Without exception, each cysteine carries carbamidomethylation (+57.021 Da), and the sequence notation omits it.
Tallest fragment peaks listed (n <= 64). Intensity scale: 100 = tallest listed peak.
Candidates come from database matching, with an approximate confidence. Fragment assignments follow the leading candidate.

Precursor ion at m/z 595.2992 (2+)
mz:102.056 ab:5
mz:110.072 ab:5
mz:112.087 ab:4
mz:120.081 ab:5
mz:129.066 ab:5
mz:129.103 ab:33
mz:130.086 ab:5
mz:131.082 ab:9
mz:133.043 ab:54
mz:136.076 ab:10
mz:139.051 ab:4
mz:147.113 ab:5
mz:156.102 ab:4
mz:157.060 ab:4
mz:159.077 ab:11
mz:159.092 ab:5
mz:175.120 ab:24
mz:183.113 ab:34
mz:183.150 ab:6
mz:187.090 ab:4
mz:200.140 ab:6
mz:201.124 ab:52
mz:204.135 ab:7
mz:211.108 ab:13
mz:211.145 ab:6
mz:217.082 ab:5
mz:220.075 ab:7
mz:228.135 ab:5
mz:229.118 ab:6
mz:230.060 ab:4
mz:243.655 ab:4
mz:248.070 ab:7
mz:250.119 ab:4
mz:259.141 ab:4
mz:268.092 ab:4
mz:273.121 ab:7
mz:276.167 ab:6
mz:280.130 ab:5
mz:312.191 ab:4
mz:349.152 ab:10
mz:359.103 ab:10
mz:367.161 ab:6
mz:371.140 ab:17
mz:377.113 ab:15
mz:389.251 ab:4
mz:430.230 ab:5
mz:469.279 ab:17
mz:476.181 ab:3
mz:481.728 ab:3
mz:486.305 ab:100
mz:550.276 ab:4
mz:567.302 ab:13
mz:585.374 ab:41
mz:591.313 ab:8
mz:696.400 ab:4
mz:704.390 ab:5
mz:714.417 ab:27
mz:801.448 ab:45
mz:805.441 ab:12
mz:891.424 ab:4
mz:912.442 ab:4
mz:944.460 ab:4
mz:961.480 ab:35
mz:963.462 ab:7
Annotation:
m/z 175.12: y1 +R
m/z 276.17: y2 +T
m/z 389.25: y3 +L
m/z 486.31: y4 +P
m/z 585.37: y5 +V
m/z 714.42: y6 +E
m/z 801.45: y7 +S
m/z 961.48: y8 +C
m/z 229.12: b2 +EV
m/z 476.18: b4 +CS
m/z 259.14: y2-NH3
m/z 469.28: y4-NH3
m/z 696.40: y6-H2O
m/z 944.46: y8-NH3
m/z 211.11: b2-H2O
m/z 371.14: b3-H2O
m/z 102.06: a1
m/z 201.12: a2
m/z 183.15: internal-PL-CO
m/z 211.15: internal-PL
m/z 217.08: internal-SE
m/z 220.08: internal-CS-CO
m/z 230.06: internal-CS-H2O
m/z 248.07: internal-CS
m/z 312.19: internal-PLT
m/z 359.10: internal-CSE-H2O
m/z 377.11: internal-CSE
m/z 112.09: imm(R-NH3)
m/z 133.04: imm(C(cam))
Possible identities:
1) EVCSEVPLTR - 99%
Modifications: only the fixed ones; Chemical formula: C49H84N14O18S; Calculated monoisotopic mass: 1188.5809 Da; Precursor mass error: +2.5 ppm; Cleavages seen: 8 of 9; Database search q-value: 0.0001; Taxon: Neurospora crassa; Neutral mass: 1188.584 Da; Order not fixed by the main ion series: E1-V2

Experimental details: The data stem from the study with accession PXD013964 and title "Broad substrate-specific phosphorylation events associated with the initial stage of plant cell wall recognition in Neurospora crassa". The biological source of the sample is Neurospora crassa. Sample conditions: strain: FGSC 2489; genotype: wild type; medium: Vogel's salts, pre-grown on 2% sucrose; treatment: D-xylose; dose: 2 mM; time: 2 minute. The digestion used trypsin. The peptides were measured on Q Exactive.